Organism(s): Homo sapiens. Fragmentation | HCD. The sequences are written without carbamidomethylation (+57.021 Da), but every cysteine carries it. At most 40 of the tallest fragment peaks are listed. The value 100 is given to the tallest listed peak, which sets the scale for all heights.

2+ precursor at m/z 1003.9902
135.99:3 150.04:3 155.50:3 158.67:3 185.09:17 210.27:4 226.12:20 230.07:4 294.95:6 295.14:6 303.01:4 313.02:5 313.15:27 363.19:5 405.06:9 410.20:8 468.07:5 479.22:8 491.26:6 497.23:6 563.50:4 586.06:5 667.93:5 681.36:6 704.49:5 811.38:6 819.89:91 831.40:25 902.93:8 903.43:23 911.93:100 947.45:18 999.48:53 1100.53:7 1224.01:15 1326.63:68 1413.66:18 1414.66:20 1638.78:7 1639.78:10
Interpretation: LAPSPQSPETPAPQN[+0.9840]QTSR (70%); LAPSPQSPETPAPQ[+0.9840]NQTSR (30%)
The site of the modification is ambiguous.
Matched peaks, taking the likeliest candidate: internal-PS (185.09) | internal-PQ (226.12) | internal-SPQ-H2O (295.14) | internal-SPQ (313.15) | y3 (363.19) | internal-PSPQ (410.20) | y4 (491.26) | internal-PSPQS (497.23) | b7 (681.36) | y15-NH3++ (811.38) | y15++ (819.89) | y7 (831.40) | y17-H2O++ (902.93) | y17-NH3++ (903.43) | y17++ (911.93) | y18++ (947.45) | y9 (999.48) | y10 (1100.53) | y12 (1326.63) | y13 (1413.66) | y13 iso1 (1414.66) | y15 (1638.78) | y15 iso1 (1639.78)